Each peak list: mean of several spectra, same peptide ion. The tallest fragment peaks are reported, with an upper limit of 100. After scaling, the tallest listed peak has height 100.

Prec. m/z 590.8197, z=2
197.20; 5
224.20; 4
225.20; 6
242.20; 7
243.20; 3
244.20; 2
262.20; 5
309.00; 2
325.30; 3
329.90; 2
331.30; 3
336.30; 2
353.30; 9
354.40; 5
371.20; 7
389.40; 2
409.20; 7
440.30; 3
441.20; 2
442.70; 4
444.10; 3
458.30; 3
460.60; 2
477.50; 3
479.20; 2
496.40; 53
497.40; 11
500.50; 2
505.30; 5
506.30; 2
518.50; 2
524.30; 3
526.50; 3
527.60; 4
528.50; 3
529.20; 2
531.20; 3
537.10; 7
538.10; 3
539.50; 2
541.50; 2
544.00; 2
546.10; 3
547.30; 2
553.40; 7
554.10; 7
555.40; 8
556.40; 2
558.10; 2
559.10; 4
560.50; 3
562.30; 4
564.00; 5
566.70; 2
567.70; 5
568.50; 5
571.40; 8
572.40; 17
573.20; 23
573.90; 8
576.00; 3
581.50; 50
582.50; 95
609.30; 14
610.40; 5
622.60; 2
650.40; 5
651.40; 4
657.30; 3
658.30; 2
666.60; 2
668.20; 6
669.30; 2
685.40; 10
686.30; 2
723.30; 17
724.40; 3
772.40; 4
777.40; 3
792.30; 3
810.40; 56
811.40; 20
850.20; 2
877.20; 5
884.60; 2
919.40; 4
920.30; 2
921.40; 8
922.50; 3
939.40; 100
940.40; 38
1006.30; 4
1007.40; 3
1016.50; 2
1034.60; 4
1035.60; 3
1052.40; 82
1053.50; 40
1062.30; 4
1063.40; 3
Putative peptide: KLESNISFSR (0.99)
Cleavages seen: 8 of 9; Organism: Schizosaccharomyces pombe; Residues the ladder does not order: S9-R10
Ion assignments:
ion	m/z
b2-H2O	224.20
b2-NH3	225.20
b2	242.20
y2	262.20
b3-H2O or y6-H2O²⁺	353.30
b3	371.20
y3	409.20
b4-H2O	440.30
b4	458.30
y4	496.40
y4 iso1	497.40
b5	572.40
parent-H2O²⁺	581.50
y5	609.30
y5 iso1	610.40
b6	685.40
b6 iso1	686.30
y6	723.30
y6 iso1	724.40
b7	772.40
y7	810.40
y7 iso1	811.40
b8	919.40
b8 iso1	920.30
y8-H2O	921.40
y8	939.40
y8 iso1	940.40
y9-H2O	1034.60
y9-H2O iso1	1035.60
y9	1052.40
y9 iso1	1053.50

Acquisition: Organism(s): Schizosaccharomyces pombe. Fragmentation by CID. MS2 resolution: low (0.5 m/z tolerance).